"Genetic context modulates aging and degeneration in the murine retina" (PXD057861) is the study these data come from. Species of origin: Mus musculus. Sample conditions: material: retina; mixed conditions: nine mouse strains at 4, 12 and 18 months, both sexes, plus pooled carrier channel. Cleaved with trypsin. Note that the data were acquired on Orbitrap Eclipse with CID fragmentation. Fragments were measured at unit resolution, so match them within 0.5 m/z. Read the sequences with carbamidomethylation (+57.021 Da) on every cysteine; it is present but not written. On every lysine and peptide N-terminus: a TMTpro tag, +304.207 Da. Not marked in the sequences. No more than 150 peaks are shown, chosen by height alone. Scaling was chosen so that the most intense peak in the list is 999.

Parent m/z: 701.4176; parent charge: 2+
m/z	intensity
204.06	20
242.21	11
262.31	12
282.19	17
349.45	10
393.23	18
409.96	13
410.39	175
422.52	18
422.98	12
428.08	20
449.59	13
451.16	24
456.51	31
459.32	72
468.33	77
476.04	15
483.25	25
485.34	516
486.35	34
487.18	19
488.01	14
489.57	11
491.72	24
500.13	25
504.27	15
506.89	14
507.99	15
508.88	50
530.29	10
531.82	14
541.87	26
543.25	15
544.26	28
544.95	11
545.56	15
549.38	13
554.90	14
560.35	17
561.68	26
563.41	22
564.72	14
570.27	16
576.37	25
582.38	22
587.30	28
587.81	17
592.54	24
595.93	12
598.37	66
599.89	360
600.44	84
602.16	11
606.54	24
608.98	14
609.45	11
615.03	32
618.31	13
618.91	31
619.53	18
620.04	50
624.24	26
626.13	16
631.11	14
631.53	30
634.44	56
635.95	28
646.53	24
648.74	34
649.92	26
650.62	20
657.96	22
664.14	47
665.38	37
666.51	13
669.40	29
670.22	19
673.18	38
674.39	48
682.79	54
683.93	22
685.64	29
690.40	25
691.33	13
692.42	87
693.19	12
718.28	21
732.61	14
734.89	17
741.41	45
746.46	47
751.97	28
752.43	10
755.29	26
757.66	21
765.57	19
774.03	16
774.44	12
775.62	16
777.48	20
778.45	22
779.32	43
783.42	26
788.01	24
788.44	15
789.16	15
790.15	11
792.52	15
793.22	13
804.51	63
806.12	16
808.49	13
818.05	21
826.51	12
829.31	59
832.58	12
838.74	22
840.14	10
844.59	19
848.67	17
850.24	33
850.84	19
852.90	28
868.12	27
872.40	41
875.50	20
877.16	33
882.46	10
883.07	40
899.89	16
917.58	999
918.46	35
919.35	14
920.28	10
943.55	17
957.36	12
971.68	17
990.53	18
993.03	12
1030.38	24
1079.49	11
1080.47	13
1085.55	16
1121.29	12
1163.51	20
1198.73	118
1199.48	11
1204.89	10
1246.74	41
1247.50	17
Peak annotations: 468.33 (y5-NH3), 485.34 (y5), 486.35 (y5 isotope), 576.37 (b3), 598.37 (y6), 692.42 (precursor-H2O++), 804.51 (b5), 917.58 (b6), 918.46 (b6 isotope), 1198.73 (b9)
Rank 1: SIADLLPALQG, 99%
Mods: only the fixed ones
Elemental formula: C57[13C]7H109N13[15N]2O19
Mass error: +0.5 ppm
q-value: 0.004
Source protein: Glycerol-3-phosphate phosphatase (Pgp, Q8CHP8)
Protein's organism: Mus musculus
Neutral mass: 1400.821 Da
Peptide ends: one end was not made by the enzyme
Residues whose order the peaks leave open: S1-A3, D4-L5, P7-L9, Q10-G11